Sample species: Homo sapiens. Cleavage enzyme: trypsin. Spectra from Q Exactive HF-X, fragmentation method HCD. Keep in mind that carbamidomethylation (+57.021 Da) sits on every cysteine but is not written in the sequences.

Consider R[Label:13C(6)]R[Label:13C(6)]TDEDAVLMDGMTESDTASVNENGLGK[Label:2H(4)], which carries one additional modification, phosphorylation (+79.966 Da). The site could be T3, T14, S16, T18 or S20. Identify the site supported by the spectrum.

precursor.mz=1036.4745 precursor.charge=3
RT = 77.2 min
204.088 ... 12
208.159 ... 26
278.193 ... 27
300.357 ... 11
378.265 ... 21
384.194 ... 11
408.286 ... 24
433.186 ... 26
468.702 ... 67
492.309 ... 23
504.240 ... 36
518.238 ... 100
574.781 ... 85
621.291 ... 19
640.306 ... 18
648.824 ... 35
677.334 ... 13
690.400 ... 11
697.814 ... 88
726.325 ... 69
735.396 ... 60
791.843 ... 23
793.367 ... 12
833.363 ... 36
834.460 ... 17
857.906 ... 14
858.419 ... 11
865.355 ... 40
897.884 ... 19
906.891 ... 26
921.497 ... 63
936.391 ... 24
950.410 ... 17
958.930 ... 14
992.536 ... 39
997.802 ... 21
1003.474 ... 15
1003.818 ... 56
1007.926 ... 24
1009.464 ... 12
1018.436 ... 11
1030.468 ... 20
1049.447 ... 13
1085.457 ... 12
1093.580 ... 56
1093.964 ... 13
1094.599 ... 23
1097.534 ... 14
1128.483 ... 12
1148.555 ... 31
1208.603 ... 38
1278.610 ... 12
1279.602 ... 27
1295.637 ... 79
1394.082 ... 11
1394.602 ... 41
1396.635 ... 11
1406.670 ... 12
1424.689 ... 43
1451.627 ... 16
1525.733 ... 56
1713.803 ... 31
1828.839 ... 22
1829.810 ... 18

The peptide is R[Label:13C(6)]R[Label:13C(6)]T[Phospho]DEDAVLMDGMTESDTASVNENGLGK[Label:2H(4)], with the modification on T3. ion(s): b_8 2+ at 518.238, b_9 2+ at 574.781 and b_11 2+ at 697.814 | fits: T3 | does not fit: T14. Modification at T3 explains b_8 2+ at 518.238, b_9 2+ at 574.781 and b_11 2+ at 697.814; modification at S16 does not. Compatible with b_8 2+ at 518.238, b_9 2+ at 574.781 and b_11 2+ at 697.814: T3. Not compatible: T18.

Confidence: 99%
Peak assignments: 208.16 = y_2, 378.27 = y_4, 384.19 = b_6-H3PO4 2+, 408.29 = b_3-H3PO4, 433.19 = b_6 2+, 468.70 = b_7 2+, 492.31 = y_5, 518.24 = b_8 2+, 574.78 = b_9 2+, 621.29 = b_4, 640.31 = b_10 2+, 648.82 = b_11-H3PO4 2+, 677.33 = b_12-H3PO4 2+, 697.81 = b_11 2+, 726.33 = b_12 2+, 735.40 = y_7, 791.84 = b_13 2+, 833.36 = b_14-H2O 2+, 834.46 = y_8, 857.91 = b_15-H3PO4 2+, 865.36 = b_6, 897.88 = b_15-H2O 2+, 906.89 = b_15 2+, 921.50 = y_9, 936.39 = b_7, 950.41 = b_16 2+, 958.93 = b_17-H3PO4 2+, 992.54 = y_10, 1003.82 = parent-H3PO4 3+, 1007.93 = b_17 2+, 1009.46 = b_18-H3PO4 2+, 1018.44 = b_8-NH3, 1030.47 = parent-H2O 3+, 1049.45 = b_18-H2O 2+, 1085.46 = b_19-NH3 2+, 1093.58 = y_11, 1093.96 = b_19 2+, 1128.48 = b_20-H2O 2+, 1148.56 = b_9, 1208.60 = y_12, 1278.61 = y_13-NH3, 1279.60 = b_10, 1295.64 = y_13, 1394.08 = b_25 2+, 1394.60 = b_11, 1406.67 = y_14-H2O, 1424.69 = y_14, 1451.63 = b_12, 1525.73 = y_15, 1713.80 = y_17, 1828.84 = y_18